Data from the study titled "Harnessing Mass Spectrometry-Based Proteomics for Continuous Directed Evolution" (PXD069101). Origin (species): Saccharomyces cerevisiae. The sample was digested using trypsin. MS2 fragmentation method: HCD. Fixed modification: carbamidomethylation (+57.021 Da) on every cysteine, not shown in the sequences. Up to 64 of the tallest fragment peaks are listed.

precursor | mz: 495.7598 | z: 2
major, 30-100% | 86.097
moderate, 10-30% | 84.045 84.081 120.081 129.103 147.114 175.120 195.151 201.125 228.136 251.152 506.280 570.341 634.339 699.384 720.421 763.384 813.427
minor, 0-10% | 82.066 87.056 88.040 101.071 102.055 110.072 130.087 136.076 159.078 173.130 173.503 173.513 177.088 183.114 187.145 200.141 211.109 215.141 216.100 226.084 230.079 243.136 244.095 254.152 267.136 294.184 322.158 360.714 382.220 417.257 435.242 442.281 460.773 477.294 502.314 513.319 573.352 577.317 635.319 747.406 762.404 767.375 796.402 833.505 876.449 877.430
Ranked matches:
#1 INEGAAM(+15.99)IR, 99%
Modifications: oxidation on M7
Calculated monoisotopic mass: 989.4964 Da
Precursor mass error: +8.7 ppm
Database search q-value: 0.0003
Neutral mass: 989.505 Da
Ions assigned: 175.120 is y(1), 435.242 is y(3), 506.280 is y(4), 577.317 is y(5), 634.339 is y(6), 763.384 is y(7), 877.430 is y(8), 228.136 is b(2), 442.281 is y(4)-CH4SO, 513.319 is y(5)-CH4SO, 570.341 is y(6)-CH4SO, 699.384 is y(7)-CH4SO, 813.427 is y(8)-CH4SO, 211.109 is b(2)-NH3, 200.141 is a(2), 84.045 is immonium E-H2O, 86.097 is immonium L/I, 87.056 is immonium N, 102.055 is immonium E